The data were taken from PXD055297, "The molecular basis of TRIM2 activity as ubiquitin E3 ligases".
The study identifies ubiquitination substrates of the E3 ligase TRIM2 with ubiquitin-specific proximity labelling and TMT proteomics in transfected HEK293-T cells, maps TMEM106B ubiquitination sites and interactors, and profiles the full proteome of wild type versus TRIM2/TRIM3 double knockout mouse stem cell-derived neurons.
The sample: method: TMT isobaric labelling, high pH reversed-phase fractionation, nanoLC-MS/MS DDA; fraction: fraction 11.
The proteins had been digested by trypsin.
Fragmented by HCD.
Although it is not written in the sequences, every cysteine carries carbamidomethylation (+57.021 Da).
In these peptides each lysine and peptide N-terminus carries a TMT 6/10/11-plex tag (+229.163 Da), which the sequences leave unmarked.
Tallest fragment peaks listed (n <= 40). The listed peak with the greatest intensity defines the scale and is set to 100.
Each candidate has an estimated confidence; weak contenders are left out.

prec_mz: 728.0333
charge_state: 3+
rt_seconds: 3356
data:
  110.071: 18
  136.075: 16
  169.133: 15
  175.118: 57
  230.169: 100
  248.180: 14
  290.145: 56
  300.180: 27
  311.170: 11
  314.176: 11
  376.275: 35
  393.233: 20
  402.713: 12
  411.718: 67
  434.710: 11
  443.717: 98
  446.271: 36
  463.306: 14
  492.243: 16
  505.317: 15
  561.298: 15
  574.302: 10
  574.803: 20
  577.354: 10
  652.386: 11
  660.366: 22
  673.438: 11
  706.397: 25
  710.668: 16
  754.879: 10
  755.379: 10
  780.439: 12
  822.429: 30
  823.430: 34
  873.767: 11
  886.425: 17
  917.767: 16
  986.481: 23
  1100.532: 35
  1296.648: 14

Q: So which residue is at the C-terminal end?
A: That is arginine (R).

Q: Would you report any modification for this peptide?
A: Yes. Mods: oxidation on M1.

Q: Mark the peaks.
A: 110.071: H immonium; 136.075: Y immonium; 175.118: y1; 230.169: tag ion; 311.170: internal PVN; 314.176: b3^2; 434.710: b6-H2O^2; 443.717: b6^2; 446.271: y4; 492.243: b7^2; 561.298: y5; 660.366: y6; 822.429: b6-CH4SO; 823.430: y7; 886.425: b6; 986.481: y8; 1100.532: y9; 1296.648: y11

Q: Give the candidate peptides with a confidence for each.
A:
#1 M[Oxidation]IHSGDPVNYYVDTAVR: 99%

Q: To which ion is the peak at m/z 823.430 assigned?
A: For m/z 823.430, the assignment is y7: the last 7 residues (YVDTAVR), charge 1+.